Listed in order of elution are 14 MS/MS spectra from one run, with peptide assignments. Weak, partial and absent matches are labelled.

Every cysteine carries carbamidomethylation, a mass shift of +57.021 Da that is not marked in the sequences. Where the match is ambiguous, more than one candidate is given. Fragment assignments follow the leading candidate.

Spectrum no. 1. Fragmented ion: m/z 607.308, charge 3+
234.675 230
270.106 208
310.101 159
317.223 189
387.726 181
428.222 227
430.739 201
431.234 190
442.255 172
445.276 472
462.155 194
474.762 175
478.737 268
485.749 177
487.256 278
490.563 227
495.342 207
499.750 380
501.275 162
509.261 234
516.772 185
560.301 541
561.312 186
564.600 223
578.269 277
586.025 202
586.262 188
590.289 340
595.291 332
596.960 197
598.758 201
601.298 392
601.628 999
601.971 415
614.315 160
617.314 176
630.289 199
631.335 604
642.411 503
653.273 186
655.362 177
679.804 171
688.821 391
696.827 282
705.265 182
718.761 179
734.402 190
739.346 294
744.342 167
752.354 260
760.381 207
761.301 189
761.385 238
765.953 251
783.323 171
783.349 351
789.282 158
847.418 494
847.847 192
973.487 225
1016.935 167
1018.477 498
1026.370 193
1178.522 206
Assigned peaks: 317.223 y3 | 445.276 y4 | 478.737 b8-NH3++ | 487.256 b8++ | 495.342 b4 | 560.301 y5 | 595.291 b10++ | 601.298 parent-H2O+++ | 601.628 parent-NH3+++ | 614.315 y6-NH3 | 631.335 y6 | 642.411 b5 | 679.804 b12-NH3++ | 752.354 b13++ | 760.381 y7 | 847.418 y8 | 973.487 b8 | 1018.477 y10 | 1178.522 y11
Candidates:
* RKPLFCGNSEADQLGK	99%
Chemical formula: C77H126N24O25S
Observed mass: 1818.902 Da

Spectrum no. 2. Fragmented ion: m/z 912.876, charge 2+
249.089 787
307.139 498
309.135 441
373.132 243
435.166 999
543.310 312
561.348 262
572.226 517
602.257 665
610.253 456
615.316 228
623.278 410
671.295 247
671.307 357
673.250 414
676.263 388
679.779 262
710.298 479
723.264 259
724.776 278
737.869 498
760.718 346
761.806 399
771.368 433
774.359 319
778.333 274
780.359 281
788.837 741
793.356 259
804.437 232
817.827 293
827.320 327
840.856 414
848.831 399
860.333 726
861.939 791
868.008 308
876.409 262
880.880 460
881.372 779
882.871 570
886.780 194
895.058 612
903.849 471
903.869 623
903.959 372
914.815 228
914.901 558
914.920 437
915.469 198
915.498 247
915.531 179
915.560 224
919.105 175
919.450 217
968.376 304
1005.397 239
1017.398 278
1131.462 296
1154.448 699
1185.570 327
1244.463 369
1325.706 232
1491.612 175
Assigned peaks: 249.089 b2 | 307.139 y2 | 435.166 b3 | 572.226 b4 | 671.295 b5 | 710.298 y6 | 788.837 y12++ | 903.869 parent-H2O++ | 968.376 b7 | 1017.398 y8 | 1154.448 y9
Candidates:
* M[+15.9949]TWHVHCFTCAACK	99%
Chemical formula: C77H113N23O21S4
Observed mass: 1823.737 Da

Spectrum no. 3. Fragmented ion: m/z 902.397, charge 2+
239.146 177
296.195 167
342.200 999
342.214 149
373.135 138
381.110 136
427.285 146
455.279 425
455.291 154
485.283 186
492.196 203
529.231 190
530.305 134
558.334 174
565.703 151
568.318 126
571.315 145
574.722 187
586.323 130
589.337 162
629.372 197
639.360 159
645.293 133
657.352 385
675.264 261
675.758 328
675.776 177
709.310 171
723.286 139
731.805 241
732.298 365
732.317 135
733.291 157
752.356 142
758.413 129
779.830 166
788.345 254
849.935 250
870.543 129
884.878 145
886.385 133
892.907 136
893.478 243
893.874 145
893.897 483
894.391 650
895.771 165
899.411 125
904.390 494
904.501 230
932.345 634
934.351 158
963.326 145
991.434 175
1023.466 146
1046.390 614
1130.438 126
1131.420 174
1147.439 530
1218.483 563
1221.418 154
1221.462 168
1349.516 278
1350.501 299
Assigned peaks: 342.200 b3 | 455.291 b4 | 529.231 y4 | 558.334 a5 | 565.703 y9-NH3++ | 568.318 b5-H2O | 586.323 b5 | 639.360 b6-H2O | 675.264 y11++ | 723.286 y12-NH3++ | 731.805 y12++ | 758.413 b7 | 779.830 y13-NH3++ | 788.345 y13++ | 893.897 parent-NH3++ | 894.391 parent-NH3++ isotope | 932.345 y7 | 1046.390 y8 | 1147.439 y9 | 1218.483 y10 | 1349.516 y11
Candidates:
* EVIIMATNCENCGHR	99%
Chemical formula: C71H118N24O25S3
Observed mass: 1802.779 Da

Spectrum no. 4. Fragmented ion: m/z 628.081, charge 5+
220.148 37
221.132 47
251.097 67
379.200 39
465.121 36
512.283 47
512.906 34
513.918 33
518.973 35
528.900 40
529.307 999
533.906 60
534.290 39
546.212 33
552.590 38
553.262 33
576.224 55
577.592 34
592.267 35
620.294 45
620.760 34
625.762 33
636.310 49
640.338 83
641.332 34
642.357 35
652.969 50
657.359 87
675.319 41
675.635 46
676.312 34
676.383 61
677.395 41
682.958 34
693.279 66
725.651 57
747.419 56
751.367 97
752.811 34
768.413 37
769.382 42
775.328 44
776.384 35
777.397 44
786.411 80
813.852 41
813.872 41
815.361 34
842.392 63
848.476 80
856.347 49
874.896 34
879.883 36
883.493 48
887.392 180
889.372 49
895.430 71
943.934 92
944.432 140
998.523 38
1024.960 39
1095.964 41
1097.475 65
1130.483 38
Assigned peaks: 465.121 int. CSGC | 512.283 y5-NH3 | 529.307 y5 | 534.290 b4 | 592.267 b10-NH3++ | 625.762 y11++ | 640.338 y6-NH3 | 657.359 y6 | 682.958 b16+++ | 768.413 y7-H2O | 769.382 y7-NH3 | 776.384 b7 | 786.411 y7 | 813.852 b13++ | 887.392 b14++ | 943.934 b15++ | 944.432 b15++ isotope | 1095.964 b18++ | 1130.483 y18++
Candidates:
* KLEYGGQTWHEHCFLCSGCEQPLGSR	90%
Chemical formula: C134H198N40O42S3
Observed mass: 3135.369 Da

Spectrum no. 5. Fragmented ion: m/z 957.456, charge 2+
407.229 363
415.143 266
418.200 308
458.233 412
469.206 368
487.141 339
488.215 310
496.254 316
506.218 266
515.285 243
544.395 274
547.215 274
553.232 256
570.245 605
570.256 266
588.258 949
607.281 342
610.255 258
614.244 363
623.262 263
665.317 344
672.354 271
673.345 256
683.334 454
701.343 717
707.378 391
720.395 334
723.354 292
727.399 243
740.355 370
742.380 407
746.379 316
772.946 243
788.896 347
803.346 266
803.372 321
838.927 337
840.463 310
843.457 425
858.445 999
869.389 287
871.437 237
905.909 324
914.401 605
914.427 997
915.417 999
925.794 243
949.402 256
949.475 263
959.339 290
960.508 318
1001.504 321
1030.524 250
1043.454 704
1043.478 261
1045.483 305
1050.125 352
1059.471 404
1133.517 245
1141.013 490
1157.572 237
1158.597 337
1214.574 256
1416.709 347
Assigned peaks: 469.206 b6-H2O | 570.256 b7-H2O | 588.258 b7 | 607.281 y11++ | 673.345 a8 | 683.334 b8-H2O | 701.343 b8 | 740.355 b9-H2O | 871.437 b10 | 914.427 y8 | 1043.454 y9
Candidates:
* SGGGDLTLGLEPSEEEAPR	60%
Observed mass: 1912.897 Da

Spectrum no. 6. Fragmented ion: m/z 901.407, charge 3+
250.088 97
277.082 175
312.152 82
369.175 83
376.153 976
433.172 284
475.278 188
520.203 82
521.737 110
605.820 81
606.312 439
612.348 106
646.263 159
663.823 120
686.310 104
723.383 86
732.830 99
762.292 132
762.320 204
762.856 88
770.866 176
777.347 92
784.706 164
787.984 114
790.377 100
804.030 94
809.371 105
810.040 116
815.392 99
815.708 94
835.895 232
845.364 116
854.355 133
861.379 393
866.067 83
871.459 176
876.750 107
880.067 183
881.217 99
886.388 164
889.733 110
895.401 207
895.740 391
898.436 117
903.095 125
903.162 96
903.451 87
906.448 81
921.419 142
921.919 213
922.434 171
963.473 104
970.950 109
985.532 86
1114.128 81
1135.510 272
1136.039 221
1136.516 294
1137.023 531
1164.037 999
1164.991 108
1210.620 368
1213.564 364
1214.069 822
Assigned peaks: 277.082 b2 | 312.152 b3-CH4SO | 369.175 b4-CH4SO | 376.153 b3 | 433.172 b4 | 605.820 y11++ | 612.348 y6 | 723.383 y7-NH3 | 762.320 b7 | 770.866 y14++ | 861.379 b8 | 871.459 y8 | 880.067 parent-CH4SO+++ | 895.401 parent-H2O+++ | 895.740 parent-NH3+++ | 921.419 y17++ | 921.919 y17++ isotope | 970.950 y18++ | 1135.510 y21++ | 1164.037 y22++ | 1210.620 y11 | 1213.564 y23++ | 1214.069 y23++ isotope
Candidates:
* M[+15.9949]EVGPTMVGDEQSDPELMQHLGASK	90%
Chemical formula: C111H180N30O42S3
Observed mass: 2701.199 Da

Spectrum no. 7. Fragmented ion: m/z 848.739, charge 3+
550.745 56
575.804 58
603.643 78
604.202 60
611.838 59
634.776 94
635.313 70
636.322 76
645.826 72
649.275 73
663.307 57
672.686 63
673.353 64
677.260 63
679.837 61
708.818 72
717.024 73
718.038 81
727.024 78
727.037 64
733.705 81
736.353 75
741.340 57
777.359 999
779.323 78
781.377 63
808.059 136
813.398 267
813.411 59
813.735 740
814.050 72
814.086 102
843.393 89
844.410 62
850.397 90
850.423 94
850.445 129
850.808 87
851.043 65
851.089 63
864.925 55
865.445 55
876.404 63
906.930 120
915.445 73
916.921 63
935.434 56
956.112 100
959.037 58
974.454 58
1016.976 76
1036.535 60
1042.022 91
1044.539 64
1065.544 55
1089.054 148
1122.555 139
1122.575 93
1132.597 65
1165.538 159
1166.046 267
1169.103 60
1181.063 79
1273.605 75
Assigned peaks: 777.359 y21+++ | 850.397 y7 | 864.925 y15++ | 876.404 b17++ | 974.454 b19-NH3++ | 1016.976 y18++ | 1165.538 y21++ | 1166.046 y21++ isotope
Candidates:
* TLPAESGCTIEDHVIAGNVEEFR	60%
Observed mass: 2543.195 Da

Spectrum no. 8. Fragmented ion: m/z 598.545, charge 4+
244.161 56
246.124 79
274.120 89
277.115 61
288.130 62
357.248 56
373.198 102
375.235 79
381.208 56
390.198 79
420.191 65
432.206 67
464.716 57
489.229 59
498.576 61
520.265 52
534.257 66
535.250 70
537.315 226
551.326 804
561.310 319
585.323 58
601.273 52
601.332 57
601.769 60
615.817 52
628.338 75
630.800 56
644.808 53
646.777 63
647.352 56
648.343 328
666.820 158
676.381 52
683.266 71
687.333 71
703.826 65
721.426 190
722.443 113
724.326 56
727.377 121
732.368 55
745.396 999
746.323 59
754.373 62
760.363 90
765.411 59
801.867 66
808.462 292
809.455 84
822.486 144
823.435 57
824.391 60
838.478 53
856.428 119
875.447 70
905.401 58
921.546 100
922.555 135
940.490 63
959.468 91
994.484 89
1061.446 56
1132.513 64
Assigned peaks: 246.124 a2 | 274.120 b2 | 373.198 y6++ | 375.235 y3 | 561.310 y4 | 648.343 y5 | 666.820 b12++ | 727.377 y6-H2O | 745.396 y6 | 856.428 y7-NH3 | 959.468 y16++ | 994.484 y17-NH3++
Candidates:
* ICLSISGHHPETWQPSWSIR	90%
Chemical formula: C107H159N31O30S
Observed mass: 2390.151 Da

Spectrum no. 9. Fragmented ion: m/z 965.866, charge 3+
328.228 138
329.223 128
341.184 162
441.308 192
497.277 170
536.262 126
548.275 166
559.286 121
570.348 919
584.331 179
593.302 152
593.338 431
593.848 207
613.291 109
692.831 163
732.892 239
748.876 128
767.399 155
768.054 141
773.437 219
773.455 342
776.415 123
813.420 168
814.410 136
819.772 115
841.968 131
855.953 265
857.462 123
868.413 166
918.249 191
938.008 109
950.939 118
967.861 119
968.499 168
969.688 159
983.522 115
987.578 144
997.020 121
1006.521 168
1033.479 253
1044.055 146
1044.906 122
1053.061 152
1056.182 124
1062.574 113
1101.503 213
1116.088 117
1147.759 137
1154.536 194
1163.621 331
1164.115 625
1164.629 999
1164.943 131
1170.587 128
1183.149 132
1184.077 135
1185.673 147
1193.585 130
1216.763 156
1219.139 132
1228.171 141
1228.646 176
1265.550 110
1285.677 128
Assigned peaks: 328.228 b3 | 441.308 b4 | 570.348 b5 | 584.331 y11-H2O++ | 593.338 y11++ | 773.455 y7 | 855.953 b17++ | 938.008 y18++ | 987.578 y9 | 1053.061 b21-H2O++ | 1163.621 y23++ | 1164.115 y23++ isotope | 1185.673 y11 | 1219.139 y24-H2O++
Candidates:
* TLLLEPEGPAPHAELAAPTTIPVTTSLR	90%
Chemical formula: C130H215N33O41
Observed mass: 2894.576 Da

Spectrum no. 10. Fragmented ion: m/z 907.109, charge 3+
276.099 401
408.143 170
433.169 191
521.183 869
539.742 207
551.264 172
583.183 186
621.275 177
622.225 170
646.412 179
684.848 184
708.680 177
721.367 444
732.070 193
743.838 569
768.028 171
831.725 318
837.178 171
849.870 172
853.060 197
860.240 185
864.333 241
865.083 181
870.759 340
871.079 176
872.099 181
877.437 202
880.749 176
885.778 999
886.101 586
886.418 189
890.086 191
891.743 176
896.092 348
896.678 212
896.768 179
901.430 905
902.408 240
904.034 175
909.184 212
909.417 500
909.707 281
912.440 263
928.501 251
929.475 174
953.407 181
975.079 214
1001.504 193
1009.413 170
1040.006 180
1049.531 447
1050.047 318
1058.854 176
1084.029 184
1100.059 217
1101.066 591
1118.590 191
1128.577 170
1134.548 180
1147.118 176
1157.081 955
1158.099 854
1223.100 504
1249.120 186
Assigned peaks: 276.099 b2 | 521.183 b4 | 622.225 b5 | 721.367 y12++ | 743.838 b13++ | 864.333 b7 | 901.430 parent-NH3+++ | 928.501 y16++ | 1049.531 y18++ | 1100.059 y19++ | 1118.590 y9 | 1157.081 y20++
Candidates:
* M[+15.9949]QMNTNQLTSIHADLCQLCLLAK	85%
Chemical formula: C112H191N33O37S4
Observed mass: 2718.305 Da

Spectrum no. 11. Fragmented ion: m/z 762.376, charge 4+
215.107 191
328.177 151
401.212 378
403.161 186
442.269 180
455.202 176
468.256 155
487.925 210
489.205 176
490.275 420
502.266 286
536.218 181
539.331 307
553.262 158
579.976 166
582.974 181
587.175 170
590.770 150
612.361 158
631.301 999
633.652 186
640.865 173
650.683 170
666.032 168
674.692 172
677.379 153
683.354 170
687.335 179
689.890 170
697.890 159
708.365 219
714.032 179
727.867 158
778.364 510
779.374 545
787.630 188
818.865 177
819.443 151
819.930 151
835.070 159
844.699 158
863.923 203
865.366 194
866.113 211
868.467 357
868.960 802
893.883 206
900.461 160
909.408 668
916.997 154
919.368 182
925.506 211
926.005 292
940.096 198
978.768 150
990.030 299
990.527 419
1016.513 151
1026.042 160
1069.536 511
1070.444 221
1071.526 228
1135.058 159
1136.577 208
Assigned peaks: 401.212 y3 | 403.161 int. LEC | 455.202 y7++ | 502.266 y4 | 631.301 y5 | 778.364 y6 | 868.467 b16++ | 909.408 y7 | 1069.536 b19++ | 1135.058 b20++
Candidates:
* NEVAILQNLHHPGVVNLECMFETPER	60%
Observed mass: 3045.475 Da

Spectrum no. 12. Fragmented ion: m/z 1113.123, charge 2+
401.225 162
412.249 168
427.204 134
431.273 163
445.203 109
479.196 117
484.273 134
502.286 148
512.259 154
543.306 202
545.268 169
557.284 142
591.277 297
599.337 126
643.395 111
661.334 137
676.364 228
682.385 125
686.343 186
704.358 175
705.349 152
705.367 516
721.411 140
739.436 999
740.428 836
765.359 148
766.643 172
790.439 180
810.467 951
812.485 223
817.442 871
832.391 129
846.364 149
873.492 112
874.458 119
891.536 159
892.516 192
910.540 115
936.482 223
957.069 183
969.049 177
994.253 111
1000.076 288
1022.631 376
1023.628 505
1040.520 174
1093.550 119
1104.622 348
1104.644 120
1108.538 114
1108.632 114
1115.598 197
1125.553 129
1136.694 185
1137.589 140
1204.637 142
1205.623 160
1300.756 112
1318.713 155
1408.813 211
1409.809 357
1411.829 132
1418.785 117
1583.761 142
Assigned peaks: 543.306 y5 | 591.277 b5 | 676.364 a6 | 686.343 b6-H2O | 704.358 b6 | 721.411 y7-H2O | 739.436 y7 | 810.467 y8 | 817.442 b7 | 874.458 b8 | 891.536 y17++ | 892.516 y9-NH3 | 1022.631 y10 | 1104.622 parent-NH3++ | 1408.813 y14 | 1409.809 y14 isotope
Candidates:
* IDSQFLIGDTLLVAPVLEPGK	90%
Chemical formula: C103H169N23O31
Observed mass: 2224.231 Da

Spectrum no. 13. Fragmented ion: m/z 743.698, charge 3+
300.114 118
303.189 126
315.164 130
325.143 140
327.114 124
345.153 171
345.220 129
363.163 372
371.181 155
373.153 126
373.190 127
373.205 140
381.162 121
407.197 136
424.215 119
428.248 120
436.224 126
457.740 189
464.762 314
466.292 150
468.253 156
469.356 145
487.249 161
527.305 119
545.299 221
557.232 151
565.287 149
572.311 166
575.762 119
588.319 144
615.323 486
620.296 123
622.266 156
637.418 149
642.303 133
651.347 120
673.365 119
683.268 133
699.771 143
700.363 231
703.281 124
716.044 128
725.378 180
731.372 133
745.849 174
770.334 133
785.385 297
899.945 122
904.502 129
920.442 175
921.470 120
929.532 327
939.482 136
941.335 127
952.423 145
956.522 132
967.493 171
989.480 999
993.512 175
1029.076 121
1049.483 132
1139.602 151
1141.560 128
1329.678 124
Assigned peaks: 300.114 b3 | 345.220 y3 | 545.299 y5 | 731.372 y6 | 785.385 b7 | 899.945 y17-H2O++ | 989.480 y10 | 1141.560 b10
Candidates:
* SDPLCVLLQDVGGGSWAELGR	90%
Chemical formula: C96H153N27O32S
Observed mass: 2228.072 Da

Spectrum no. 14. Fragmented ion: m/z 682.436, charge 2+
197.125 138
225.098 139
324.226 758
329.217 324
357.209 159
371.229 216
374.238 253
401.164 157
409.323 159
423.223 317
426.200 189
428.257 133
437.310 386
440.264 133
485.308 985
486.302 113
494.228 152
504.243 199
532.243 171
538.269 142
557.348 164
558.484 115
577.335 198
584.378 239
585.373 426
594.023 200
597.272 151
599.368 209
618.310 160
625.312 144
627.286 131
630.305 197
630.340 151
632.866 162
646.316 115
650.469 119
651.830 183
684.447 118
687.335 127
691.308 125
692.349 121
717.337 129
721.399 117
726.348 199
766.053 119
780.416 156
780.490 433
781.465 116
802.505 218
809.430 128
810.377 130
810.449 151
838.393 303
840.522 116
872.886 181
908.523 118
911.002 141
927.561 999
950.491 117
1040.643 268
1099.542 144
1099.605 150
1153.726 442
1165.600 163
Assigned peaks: 324.226 b3 | 1040.643 y9 | 1153.726 y10
Candidates:
* IPLKPSPSKKLR	60%
Observed mass: 1362.857 Da

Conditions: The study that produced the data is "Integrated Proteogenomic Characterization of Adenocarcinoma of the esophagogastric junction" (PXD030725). The specimen is from Homo sapiens. Sample conditions: material: esophagogastric junction tissue. Protease for the digest: trypsin. The data come from autoflex.